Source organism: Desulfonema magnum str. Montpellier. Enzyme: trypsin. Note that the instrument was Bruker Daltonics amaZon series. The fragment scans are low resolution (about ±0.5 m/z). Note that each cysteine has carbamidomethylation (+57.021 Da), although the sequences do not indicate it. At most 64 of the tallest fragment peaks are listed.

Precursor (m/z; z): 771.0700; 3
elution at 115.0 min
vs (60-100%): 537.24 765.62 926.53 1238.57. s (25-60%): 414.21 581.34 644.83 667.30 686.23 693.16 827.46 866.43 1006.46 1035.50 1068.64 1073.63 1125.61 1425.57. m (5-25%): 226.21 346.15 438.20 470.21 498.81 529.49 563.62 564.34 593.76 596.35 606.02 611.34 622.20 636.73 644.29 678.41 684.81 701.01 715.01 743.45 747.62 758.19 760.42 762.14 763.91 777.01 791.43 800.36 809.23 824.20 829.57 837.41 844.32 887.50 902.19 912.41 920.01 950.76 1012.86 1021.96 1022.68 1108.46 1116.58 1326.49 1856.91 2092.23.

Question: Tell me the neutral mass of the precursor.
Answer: It is 2310.188 Da, since (m/z − 1.00728) × 3 gives that value.

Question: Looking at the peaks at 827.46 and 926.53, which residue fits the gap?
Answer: The interval measures 99.07 and matches valine (V), residue mass 99.07.

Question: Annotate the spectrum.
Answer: 226.21 y2-H2O, 414.21 y8^2, 438.20 y4, 470.21 b8^2, 537.24 y10^2, 563.62 b10^2, 564.34 b5-NH3, 581.34 b5, 593.76 y11^2, 622.20 y12^2, 667.30 y7, 693.16 b12^2, 791.43 y15-H2O^2, 800.36 y15^2, 827.46 y8, 902.19 b16^2, 926.53 y9, 1006.46 b18^2, 1021.96 y19^2, 1068.64 b9, 1073.63 y10, 1125.61 b10, 1238.57 b11

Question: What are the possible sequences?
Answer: LRPVDMLNEGIFVCGTAHGPK, 0.99

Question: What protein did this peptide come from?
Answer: 4Fe-4S dicluster domain-containing protein (dnm_036620, A0A975GP77), residues 828 to 848.

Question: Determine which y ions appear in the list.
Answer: y4, y7, y8, y9, y10, y11, y12, y15 and y19.